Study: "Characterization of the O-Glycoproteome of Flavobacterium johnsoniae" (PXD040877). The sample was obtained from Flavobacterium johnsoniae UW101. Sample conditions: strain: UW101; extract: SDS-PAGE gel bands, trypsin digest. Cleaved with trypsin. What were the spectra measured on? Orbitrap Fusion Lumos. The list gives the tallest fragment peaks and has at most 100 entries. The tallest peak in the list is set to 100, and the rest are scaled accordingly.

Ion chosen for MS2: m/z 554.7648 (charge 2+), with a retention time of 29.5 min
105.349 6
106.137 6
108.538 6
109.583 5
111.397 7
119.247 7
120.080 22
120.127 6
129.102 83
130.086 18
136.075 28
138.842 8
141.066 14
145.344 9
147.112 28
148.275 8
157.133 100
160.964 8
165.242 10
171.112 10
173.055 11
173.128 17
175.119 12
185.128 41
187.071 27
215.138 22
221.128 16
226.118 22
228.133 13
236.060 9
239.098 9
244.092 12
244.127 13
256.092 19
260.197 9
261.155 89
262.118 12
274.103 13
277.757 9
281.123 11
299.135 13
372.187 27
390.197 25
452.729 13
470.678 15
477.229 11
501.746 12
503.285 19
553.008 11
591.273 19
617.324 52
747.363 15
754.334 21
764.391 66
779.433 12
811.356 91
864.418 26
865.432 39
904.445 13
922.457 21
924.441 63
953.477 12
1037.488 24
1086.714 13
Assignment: AN(+0.98)GTFNIENK (99%)
Mods: deamidation on N2; Monoisotopic mass: 1107.5197 Da; Precursor mass error: -4.2 ppm; From protein: Translocation and assembly module TamB C-terminal domain-containing protein (Fjoh_4592, A5FB26); Protein's organism: Flavobacterium johnsoniae; Measured neutral mass: 1107.515 Da
Annotated peaks:
y2 261.155
y1-18 129.102
y6 764.391
y5 617.324
y7 865.432
y1 147.112
y3-18 372.187
b2 187.071
y3 390.197
y9 1037.488
immonium F 120.080
y8 922.457
y4 503.285
int(N(+0.98)GT-18) 256.092
y1-17 130.086
y6-17 747.363
y2-17 244.127
y8-18^2 452.729
int(N(+0.98)GT) 274.103
y8-18 904.445
b3 244.092